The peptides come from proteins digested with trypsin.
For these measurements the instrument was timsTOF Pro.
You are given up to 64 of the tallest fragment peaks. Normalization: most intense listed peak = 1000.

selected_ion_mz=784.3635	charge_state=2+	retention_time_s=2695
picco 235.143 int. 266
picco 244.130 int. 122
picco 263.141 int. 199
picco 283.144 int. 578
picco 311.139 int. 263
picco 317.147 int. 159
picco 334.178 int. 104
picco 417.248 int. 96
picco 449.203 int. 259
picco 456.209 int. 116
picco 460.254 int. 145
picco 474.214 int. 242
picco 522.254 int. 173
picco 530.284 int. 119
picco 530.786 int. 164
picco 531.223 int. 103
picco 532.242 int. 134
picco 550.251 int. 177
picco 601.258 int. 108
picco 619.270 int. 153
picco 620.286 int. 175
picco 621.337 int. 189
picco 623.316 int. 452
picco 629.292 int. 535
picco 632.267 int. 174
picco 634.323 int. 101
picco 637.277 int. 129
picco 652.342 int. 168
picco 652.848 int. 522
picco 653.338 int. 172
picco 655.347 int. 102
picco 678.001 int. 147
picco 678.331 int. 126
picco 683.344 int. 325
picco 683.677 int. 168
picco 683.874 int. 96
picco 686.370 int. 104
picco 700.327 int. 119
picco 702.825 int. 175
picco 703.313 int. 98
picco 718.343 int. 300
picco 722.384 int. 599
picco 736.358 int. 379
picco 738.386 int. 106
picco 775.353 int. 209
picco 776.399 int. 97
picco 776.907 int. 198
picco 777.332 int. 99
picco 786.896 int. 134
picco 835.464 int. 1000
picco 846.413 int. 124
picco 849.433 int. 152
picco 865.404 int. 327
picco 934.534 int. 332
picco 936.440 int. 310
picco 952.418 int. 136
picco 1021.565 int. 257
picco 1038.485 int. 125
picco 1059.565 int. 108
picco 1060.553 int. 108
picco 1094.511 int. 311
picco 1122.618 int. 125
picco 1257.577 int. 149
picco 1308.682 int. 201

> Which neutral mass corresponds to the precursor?
1566.712 Da. Working: subtract the proton mass 1.00728 from the m/z, then multiply by 2.

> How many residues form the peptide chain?
Peptide length = 13 residues.

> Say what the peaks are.
ion	m/z
y3+ +EIR	417.248
y5+ +GF	621.337
y6+ +D	736.358
y7+ +E	865.404
y8+ +A	936.440
y10+ +GT	1094.511
y11+ +Y	1257.577
y11++	629.292
y12++ +F	702.825
b2+ +YF	311.139
b4+ +YG	531.223
b5+ +T	632.267
b6+ +A	703.313
y6-H2O+	718.343
y11-H2O++	620.286
a2+	283.144
precursor-H2O++	775.353

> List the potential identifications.
- YFYGTAEDGFEIR - 99%